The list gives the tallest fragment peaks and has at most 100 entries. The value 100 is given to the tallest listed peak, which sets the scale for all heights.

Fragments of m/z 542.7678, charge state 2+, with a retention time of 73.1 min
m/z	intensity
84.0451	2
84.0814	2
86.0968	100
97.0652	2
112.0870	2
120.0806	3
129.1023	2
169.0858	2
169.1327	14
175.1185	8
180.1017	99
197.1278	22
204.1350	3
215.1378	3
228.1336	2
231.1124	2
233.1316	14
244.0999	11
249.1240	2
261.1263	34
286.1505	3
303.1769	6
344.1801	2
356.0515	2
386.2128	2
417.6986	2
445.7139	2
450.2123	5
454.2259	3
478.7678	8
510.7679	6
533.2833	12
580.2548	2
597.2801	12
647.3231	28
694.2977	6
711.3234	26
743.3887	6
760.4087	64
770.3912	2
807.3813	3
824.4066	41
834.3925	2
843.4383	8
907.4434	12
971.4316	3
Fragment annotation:
imm Q-NH3	84.0451
imm L/I	86.0968
imm R-NH3	112.0870
imm F	120.0806
y1	175.1185
b2-CH4SO	197.1278
int(LN)	228.1336
a2	233.1316
b2	261.1263
y2-NH3	286.1505
y2	303.1769
y3-CH4SO	386.2128
y3	450.2123
precursor-CH4SO²⁺	510.7679
y4-CH4SO	533.2833
y4-NH3	580.2548
y4	597.2801
y5-CH4SO	647.3231
y5-NH3	694.2977
y5	711.3234
y6-CH4SO	760.4087
y6-NH3	807.3813
y6	824.4066
y7-CH4SO	907.4434
Sequences that fit:
  IM[+15.9949]LNFM[+15.9949]QR	99%
Mods: oxidation on M2 and oxidation on M6
Elemental formula: C46H77N13O13S2
Theoretical neutral mass: 1083.5205 Da
Error: +0.5 ppm
Bonds covered: 6 of 7
Observed mass: 1083.521 Da
Order not shown by the fragments: I1-M2

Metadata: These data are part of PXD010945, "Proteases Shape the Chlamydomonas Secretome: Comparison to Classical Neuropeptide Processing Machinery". Sample species: Chlamydomonas reinhardtii. Recorded for this sample: material: soluble secretome of mating gametes; extract: SDS-PAGE gel slice, tryptic digest. Enzymatic digestion was performed using trypsin. For these measurements the instrument was Orbitrap Fusion.